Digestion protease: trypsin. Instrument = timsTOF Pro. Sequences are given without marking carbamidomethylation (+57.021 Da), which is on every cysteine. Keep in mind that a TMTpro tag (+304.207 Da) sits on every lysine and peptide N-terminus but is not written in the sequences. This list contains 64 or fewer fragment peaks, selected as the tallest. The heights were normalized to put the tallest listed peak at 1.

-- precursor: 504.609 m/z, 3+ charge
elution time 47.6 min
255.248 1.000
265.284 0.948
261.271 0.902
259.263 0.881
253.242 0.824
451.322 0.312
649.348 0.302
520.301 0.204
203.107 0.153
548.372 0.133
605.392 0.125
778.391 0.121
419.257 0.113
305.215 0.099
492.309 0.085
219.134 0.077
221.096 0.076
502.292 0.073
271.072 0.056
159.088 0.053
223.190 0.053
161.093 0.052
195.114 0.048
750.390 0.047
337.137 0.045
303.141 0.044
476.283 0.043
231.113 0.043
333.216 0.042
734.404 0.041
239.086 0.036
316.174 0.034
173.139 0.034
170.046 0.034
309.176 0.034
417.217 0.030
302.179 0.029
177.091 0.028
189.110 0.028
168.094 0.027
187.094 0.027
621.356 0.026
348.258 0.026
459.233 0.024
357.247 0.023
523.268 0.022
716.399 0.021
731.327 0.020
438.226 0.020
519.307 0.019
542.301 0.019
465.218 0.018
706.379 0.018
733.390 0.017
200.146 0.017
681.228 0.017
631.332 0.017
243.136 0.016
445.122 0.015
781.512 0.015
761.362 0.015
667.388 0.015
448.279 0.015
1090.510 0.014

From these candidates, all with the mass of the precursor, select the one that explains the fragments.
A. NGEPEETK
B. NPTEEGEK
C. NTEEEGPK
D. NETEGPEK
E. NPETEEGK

Option C. Match counts for b and y ions: 3 for A, 2 for B, 7 for C, 4 for D and 2 for E.

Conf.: very strong
Labelled peaks: 451.322 -> y1, 548.372 -> y2, 605.392 -> y3, 419.257 -> b1, 520.301 -> b2, 649.348 -> b3, 778.391 -> b4, 502.292 -> b2-H2O, 631.332 -> b3-H2O, 761.362 -> b4-NH3, 492.309 -> a2, 621.356 -> a3, 750.390 -> a4, 305.215 -> cleaved tag